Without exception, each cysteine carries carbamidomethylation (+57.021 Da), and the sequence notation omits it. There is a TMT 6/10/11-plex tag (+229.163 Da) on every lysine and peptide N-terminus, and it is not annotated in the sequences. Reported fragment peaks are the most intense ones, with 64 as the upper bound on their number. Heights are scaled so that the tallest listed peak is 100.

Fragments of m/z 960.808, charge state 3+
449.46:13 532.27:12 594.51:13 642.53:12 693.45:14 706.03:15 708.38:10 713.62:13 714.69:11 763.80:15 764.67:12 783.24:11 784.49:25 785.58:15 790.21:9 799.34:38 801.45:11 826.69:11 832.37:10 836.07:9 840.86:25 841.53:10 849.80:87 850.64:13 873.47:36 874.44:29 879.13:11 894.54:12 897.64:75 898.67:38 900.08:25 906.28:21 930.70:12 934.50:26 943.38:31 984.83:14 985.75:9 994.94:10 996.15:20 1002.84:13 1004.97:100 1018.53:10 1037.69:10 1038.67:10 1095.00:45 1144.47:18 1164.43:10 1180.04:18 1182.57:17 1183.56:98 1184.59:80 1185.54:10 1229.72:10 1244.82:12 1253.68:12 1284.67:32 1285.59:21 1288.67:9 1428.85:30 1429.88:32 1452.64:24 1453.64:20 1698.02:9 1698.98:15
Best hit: IVTVAAISQDSNPATPNVSTNM(+15.99)EEF
Conf.: very likely
Theoretical neutral mass: 2879.4062 Da | Matched intensity: 59% | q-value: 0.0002 | From protein: Transcription factor Sp4 (SP4, Q02446) | Protein positions: 760-784 | Species: Homo sapiens | Observed mass: 2879.402 Da | Order not fixed by the main ion series: I1-V4, Q9-N12, P16-V18, S19-F25
Matched peaks:
449.46 13 b7^2
532.27 12 unassigned
594.51 13 unassigned
642.53 12 b4
693.45 14 unassigned
706.03 15 b12-H2O^2
708.38 10 unassigned
713.62 13 b5
714.69 11 unassigned
763.80 15 b13^2
764.67 12 unassigned
783.24 11 unassigned
784.49 25 b6
785.58 15 b6 M+1
790.21 9 b14-H2O^2
799.34 38 b14^2
801.45 11 unassigned
826.69 11 unassigned
832.37 10 unassigned
836.07 9 unassigned
840.86 25 unassigned
841.53 10 unassigned
849.80 87 b15^2
850.64 13 unassigned
873.47 36 y7
874.44 29 unassigned
879.13 11 unassigned
894.54 12 unassigned
897.64 75 b7
898.67 38 b7 M+1
900.08 25 unassigned
906.28 21 unassigned
930.70 12 unassigned
934.50 26 unassigned
943.38 31 unassigned
984.83 14 b8
985.75 9 b8 M+1
994.94 10 unassigned
996.15 20 unassigned
1002.84 13 unassigned
1004.97 100 b18^2
1018.53 10 unassigned
1037.69 10 unassigned
1038.67 10 unassigned
1095.00 45 unassigned
1144.47 18 unassigned
1164.43 10 unassigned
1180.04 18 unassigned
1182.57 17 unassigned
1183.56 98 y10
1184.59 80 y10 M+1
1185.54 10 unassigned
1229.72 10 unassigned
1244.82 12 unassigned
1253.68 12 unassigned
1284.67 32 y11
1285.59 21 y11 M+1
1288.67 9 unassigned
1428.85 30 b12
1429.88 32 b12 M+1
1452.64 24 y13
1453.64 20 y13 M+1
1698.02 9 b15
1698.98 15 unassigned

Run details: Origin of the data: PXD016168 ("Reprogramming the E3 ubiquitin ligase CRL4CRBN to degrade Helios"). The sample was taken from Homo sapiens. Sample details: run type: fraction series; strain: Jurkat; material: cells; health: T-cell acute lymphoblastic leukemia cell line; time: 4 hours; tmt channels: vehicle (DMSO) x3, ALV1 1 µM, ALV2 1 µM; fraction: 8. Peptides were generated by digestion with trypsin. The fragmentation method was CID, and the measurements were made on Orbitrap Fusion Lumos. Fragment m/z values are accurate only to about 0.5.